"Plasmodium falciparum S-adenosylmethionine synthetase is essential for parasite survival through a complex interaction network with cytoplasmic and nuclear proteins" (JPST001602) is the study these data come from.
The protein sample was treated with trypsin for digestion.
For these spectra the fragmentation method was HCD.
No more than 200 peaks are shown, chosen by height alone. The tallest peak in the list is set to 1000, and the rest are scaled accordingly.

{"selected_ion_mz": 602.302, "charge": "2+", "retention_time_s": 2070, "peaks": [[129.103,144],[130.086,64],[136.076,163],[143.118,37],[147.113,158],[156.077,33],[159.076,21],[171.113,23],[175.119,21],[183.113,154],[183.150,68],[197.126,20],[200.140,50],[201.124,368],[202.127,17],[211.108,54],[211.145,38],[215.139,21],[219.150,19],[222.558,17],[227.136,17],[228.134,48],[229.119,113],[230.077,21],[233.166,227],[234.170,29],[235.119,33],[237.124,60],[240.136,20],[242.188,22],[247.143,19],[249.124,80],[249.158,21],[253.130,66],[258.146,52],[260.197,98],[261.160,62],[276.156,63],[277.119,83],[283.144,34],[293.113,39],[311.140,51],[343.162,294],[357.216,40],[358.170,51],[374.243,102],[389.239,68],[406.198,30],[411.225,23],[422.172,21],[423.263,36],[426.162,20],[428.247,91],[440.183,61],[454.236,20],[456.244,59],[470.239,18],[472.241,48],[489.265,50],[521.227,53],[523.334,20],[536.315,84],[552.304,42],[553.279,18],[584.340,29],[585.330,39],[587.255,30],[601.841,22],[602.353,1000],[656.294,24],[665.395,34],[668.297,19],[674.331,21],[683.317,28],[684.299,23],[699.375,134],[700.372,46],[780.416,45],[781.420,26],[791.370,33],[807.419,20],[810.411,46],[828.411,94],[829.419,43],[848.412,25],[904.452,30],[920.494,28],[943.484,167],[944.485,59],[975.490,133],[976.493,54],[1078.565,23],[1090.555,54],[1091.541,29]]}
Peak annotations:
- 147.113: y1
- 276.156: y2
- 389.239: y3
- 536.315: y4
- 699.375: y5
- 828.411: y6
- 975.490: y7
- 229.119: b2
- 668.297: b5
- 129.103: y1-H2O
- 130.086: y1-NH3
- 258.146: y2-H2O
- 810.411: y6-H2O
- 406.198: y6-NH3^2
- 211.108: b2-H2O
- 201.124: a2
- 422.172: FEY-H2O internal
- 440.183: FEY internal
- 587.255: FEYF internal
- 136.076: imm Y
- 202.127: a2 isotope
- 700.372: y5 isotope
- 829.419: y6 isotope
- 976.493: y7 isotope
Rank 1: EVFEYFLEK (prob. 0.99)
Calculated monoisotopic mass: 1202.5859 Da; Share of listed intensity explained: 32%; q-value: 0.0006; Measured neutral mass: 1202.589 Da; Order not shown by the fragments: E1-V2
Probable second peptide in the scan: LFYDIEYIK, charge 2, m/z 602.32; its peaks: y2 260.197, b2 261.160, y3 423.263, y4 552.304, y5 665.395, y6 780.416, y7 943.484, y8 1090.555